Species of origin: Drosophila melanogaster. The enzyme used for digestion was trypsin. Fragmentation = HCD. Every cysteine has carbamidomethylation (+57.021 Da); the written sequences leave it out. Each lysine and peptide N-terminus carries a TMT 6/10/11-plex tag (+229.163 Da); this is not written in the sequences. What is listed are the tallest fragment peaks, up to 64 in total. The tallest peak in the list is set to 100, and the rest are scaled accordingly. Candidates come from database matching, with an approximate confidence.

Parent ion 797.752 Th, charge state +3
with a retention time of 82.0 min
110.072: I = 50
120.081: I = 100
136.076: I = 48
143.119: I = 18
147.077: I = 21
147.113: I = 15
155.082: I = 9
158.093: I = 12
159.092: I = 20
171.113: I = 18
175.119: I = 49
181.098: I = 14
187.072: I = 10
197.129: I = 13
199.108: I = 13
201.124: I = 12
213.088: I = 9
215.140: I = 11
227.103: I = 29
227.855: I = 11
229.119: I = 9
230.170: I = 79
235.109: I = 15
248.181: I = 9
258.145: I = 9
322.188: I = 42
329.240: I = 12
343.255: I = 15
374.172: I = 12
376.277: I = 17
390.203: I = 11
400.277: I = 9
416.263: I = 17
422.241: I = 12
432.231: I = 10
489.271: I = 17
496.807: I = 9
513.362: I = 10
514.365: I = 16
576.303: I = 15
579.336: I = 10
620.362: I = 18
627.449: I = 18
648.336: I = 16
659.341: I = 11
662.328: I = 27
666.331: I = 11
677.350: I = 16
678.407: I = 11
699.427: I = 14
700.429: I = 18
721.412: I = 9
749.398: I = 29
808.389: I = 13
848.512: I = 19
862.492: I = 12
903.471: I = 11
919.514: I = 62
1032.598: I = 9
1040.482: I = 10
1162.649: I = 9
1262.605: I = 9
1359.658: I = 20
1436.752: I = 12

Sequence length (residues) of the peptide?
The peptide has 18 residues.

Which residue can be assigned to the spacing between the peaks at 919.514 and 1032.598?
With a residue mass of 113.084, leucine or isoleucine (L/I) matches the gap of 113.084.

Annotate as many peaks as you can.
y1 (175.119), y2 (322.188), y5 (662.328), y7 (903.471), y10 (1262.605), y11 (1359.658), b1 (343.255), b3 (620.362), b5 (862.492), b6 (919.514), b7 (1032.598), y1-NH3 (158.093), imm F (120.081), imm Y (136.076), whole tag (230.170)

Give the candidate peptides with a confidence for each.
LNYELGIPTEELQPQDFR
Estimated probability: 99%